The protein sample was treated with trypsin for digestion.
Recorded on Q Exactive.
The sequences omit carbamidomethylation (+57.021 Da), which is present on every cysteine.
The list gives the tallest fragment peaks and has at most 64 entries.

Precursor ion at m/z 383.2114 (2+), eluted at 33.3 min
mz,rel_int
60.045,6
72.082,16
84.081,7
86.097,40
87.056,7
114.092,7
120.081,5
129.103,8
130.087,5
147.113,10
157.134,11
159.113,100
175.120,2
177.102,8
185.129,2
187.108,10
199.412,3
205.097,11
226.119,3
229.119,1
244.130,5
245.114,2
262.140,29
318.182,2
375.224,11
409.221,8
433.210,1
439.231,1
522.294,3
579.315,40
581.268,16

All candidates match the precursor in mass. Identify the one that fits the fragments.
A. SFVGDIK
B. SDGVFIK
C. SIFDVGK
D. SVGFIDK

Option D.

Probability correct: 99%
Peak labels: 60.045 is a1, 72.082 is immonium V, 84.081 is immonium K-17, 86.097 is immonium L/I, 120.081 is immonium F, 129.103 is y1-18, 130.087 is y1-17, 147.113 is y1, 159.113 is a2, 177.102 is GF-28 internal, 187.108 is b2, 205.097 is GF internal, 226.119 is b3-18, 229.119 is ID internal, 244.130 is b3, 245.114 is y2-17, 262.140 is y2, 318.182 is GFI internal, 375.224 is y3, 433.210 is GFID internal, 522.294 is y4, 579.315 is y5